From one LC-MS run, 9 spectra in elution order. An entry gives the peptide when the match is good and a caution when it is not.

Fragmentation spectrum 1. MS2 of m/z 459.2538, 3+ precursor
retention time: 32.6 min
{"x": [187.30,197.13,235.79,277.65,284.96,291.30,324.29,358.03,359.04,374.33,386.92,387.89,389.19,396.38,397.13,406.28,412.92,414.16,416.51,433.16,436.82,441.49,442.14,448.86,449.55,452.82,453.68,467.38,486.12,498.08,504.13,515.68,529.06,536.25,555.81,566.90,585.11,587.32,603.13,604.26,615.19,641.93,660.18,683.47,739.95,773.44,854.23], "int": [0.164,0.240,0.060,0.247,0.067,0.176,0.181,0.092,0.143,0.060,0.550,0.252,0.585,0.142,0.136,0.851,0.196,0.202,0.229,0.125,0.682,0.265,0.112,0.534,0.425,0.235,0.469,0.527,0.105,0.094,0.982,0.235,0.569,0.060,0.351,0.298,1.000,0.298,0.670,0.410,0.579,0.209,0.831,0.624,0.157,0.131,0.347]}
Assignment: no confident match

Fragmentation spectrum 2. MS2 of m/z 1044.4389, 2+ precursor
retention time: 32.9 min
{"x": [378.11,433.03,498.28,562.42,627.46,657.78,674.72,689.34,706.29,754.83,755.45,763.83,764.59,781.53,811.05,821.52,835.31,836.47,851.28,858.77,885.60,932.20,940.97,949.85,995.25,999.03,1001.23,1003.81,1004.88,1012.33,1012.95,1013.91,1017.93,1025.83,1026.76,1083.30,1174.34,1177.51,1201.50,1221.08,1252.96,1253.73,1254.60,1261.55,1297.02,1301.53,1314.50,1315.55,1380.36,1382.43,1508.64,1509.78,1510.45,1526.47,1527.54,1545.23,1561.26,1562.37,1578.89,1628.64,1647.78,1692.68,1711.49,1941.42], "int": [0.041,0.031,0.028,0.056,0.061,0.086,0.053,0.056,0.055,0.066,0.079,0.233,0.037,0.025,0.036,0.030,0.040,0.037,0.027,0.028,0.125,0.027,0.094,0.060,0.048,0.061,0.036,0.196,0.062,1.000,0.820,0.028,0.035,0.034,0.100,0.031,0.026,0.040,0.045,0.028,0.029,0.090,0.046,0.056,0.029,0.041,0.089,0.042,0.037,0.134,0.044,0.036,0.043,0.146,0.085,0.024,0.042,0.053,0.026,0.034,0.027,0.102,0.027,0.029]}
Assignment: (ac)-M(ox)ENEPDHENVEQSLC(cam)AK, probability 0.99
Assignments: 378.11: y3, 706.29: y6, 835.31: y7, 1177.51: y10, 1314.50: y11, 657.78: y11++, 1526.47: y13, 763.83: y13++, 885.60: y15++, 949.85: y16++, 433.03: b3, 1382.43: b11, 1510.45: b12, 689.34: y6-NH3, 1508.64: y13-H2O, 940.97: y16-H2O++, 1692.68: b14-H2O, 1012.33: a8, 1315.55: y11 13C, 1509.78: y13-H2O 13C, 1527.54: y13 13C

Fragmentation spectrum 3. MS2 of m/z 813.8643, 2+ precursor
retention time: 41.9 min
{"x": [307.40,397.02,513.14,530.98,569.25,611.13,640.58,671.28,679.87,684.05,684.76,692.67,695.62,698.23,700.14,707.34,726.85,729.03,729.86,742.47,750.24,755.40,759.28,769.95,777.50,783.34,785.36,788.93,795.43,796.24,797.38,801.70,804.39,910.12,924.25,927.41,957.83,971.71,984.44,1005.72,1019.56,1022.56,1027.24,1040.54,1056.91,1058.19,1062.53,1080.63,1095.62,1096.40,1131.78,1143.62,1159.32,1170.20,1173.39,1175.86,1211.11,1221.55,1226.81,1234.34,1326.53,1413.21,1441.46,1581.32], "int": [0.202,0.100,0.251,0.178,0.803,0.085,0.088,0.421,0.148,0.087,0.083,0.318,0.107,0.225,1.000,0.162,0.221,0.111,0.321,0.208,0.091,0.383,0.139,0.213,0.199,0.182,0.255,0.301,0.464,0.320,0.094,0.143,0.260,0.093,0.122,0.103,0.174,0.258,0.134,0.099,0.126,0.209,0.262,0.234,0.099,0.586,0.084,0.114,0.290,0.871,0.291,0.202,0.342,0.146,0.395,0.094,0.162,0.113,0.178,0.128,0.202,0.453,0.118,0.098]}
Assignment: none found

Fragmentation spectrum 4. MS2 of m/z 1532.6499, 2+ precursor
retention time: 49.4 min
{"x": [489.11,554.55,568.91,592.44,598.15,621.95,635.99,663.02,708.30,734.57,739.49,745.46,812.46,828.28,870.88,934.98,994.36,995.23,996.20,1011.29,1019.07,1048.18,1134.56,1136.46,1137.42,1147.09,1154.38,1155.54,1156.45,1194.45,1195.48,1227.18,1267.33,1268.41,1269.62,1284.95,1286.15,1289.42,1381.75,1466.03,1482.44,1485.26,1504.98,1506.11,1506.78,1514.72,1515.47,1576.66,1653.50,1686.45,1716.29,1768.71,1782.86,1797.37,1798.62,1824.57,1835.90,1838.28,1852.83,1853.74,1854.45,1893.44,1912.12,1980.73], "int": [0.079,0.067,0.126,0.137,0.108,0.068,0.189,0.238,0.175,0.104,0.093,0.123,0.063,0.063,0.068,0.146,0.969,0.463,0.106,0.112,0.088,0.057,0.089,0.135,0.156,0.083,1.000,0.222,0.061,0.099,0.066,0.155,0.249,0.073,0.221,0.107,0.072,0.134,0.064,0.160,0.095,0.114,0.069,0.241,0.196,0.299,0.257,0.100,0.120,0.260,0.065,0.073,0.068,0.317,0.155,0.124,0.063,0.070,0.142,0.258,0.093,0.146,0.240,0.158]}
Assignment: SGLDDVEASSSYSNEQQLC(cam)PYAAAGEC(cam)R, probability 0.90
Assignments: 663.02: y6, 994.36: y9, 1154.38: y10, 1267.33: y11, 1853.74: y16, 1289.42: y23++, 1048.18: b11, 1797.37: b17, 1136.46: y10-H2O, 1137.42: y10-NH3, 995.23: y9 13C, 1155.54: y10 13C, 1268.41: y11 13C

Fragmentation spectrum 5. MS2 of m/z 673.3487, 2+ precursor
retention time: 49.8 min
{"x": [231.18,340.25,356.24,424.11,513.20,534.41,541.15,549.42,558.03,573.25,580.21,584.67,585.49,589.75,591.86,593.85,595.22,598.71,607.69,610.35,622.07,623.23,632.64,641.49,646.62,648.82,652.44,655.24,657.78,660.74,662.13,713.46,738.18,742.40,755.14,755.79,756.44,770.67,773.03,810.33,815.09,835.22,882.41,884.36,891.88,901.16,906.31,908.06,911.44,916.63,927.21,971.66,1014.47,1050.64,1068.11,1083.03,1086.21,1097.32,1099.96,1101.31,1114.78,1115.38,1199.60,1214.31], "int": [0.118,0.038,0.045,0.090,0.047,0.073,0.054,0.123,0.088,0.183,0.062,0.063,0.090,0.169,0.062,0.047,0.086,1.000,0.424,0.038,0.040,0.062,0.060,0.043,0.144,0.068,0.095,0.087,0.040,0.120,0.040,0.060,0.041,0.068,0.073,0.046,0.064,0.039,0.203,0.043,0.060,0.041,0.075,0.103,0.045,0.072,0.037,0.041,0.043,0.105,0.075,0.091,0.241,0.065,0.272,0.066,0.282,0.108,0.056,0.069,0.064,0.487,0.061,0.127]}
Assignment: ADENDEVKITVI, probability 0.75
Assignments: 231.18: y2, 573.25: y5, 916.63: y8, 580.21: y10++, 773.03: b7, 901.16: b8, 1014.47: b9, 1115.38: b10, 1214.31: b11, 607.69: b11++, 655.24: y6-NH3, 755.14: b7-H2O, 884.36: b8-NH3, 1097.32: b10-H2O, 598.71: b11-H2O++

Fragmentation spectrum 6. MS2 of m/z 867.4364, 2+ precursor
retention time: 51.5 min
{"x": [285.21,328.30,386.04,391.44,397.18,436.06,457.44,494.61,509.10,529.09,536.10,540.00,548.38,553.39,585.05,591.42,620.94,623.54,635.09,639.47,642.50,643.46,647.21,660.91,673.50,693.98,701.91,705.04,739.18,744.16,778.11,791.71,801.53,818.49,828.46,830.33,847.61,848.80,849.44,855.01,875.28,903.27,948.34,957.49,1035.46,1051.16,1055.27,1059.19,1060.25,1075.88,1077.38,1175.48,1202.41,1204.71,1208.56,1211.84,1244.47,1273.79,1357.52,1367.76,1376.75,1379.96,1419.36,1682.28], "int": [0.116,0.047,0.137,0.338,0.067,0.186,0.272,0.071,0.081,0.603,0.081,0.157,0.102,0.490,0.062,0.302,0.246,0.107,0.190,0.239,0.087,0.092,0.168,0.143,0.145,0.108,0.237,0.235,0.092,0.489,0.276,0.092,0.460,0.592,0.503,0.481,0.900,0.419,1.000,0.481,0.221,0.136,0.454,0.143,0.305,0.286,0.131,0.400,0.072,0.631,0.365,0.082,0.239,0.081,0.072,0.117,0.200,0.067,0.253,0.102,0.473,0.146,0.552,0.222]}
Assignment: no reliable match

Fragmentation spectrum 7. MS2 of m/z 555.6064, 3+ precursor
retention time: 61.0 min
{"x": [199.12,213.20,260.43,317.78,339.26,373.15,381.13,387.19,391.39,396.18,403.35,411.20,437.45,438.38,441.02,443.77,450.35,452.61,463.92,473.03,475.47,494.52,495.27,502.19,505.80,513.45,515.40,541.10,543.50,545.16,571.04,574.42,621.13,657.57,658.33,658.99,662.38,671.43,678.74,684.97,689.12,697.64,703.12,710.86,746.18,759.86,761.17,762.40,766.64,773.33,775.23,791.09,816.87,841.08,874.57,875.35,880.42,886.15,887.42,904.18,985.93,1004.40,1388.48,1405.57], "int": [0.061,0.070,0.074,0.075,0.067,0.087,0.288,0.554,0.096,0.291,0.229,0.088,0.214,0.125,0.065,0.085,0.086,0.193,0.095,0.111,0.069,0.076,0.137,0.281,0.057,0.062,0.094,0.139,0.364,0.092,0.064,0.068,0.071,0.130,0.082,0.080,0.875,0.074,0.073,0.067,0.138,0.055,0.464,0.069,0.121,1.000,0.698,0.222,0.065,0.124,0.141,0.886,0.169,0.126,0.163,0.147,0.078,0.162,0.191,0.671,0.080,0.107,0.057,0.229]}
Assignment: SEETNTEIVEC(cam)ILK, probability 0.90
Assignments: 373.15: y3, 662.38: y5, 761.17: y6, 381.13: y6++, 874.57: y7, 791.09: b7, 396.18: b7++, 904.18: b8, 452.61: b8++, 1405.57: b12, 703.12: b12++, 759.86: b13++, 515.40: y4-H2O, 199.12: b2-H2O, 773.33: b7-H2O, 387.19: b7-H2O++, 443.77: b8-H2O++, 1388.48: b12-NH3, 502.19: b9++ or y8++

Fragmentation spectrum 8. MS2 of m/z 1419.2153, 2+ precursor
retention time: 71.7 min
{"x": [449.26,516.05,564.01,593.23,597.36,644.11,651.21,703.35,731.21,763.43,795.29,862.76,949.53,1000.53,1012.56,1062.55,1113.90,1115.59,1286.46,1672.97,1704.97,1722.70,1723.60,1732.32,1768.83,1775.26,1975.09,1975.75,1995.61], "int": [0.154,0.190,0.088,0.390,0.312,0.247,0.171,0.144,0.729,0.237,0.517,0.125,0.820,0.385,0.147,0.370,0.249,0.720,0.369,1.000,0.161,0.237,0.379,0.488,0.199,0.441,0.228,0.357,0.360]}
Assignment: LSTESVQEQLPYSVTLISMPATTEGR, probability 0.60
Assignments: 731.21: y7, 949.53: y9, 1062.55: y10, 1722.70: y16, 1115.59: b10, 1975.75: b18, 1704.97: y16-H2O

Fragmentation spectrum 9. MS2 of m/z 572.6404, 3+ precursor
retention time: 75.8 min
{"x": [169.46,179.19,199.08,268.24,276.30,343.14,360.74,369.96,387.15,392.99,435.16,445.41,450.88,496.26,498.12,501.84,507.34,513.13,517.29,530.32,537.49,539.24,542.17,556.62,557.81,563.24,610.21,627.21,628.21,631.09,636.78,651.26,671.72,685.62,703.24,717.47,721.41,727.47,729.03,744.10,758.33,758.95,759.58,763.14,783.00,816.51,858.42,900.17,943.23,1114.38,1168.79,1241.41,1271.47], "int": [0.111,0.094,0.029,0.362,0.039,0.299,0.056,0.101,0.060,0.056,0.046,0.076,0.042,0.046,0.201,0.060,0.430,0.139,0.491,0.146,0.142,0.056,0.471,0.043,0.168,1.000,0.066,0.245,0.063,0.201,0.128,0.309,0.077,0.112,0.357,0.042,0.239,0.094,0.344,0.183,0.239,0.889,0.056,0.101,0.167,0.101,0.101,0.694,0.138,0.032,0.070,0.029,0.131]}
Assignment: TVVDLVSADLEEVAQK, probability 0.90
Assignments: 703.24: y6, 816.51: y7, 501.84: y9++, 651.26: y12++, 758.33: y14++, 627.21: b6, 392.99: b8++, 900.17: b9, 450.88: b9++, 507.34: b10++, 1271.47: b12, 636.78: b12++, 685.62: b13++, 721.41: b14++, 498.12: b10-H2O++, 387.15: a4, 628.21: b6 13C

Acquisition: The specimen is from Homo sapiens. SILAC-labelled cell lysates (SW480 light, SW620 heavy) mixed, digested, separated by strong cation exchange fractionation followed by reversed-phase nanoLC-MS/MS with CID on an LTQ Orbitrap Velos. Recorded for this sample: material: cultured cells; health: colorectal cancer; mixed cell lines: SW480 (non-metastatic) and SW620 (metastatic). The digest was prepared with trypsin. MS instrument: LTQ Orbitrap Velos. Expect fragment mass errors of up to 0.5 m/z.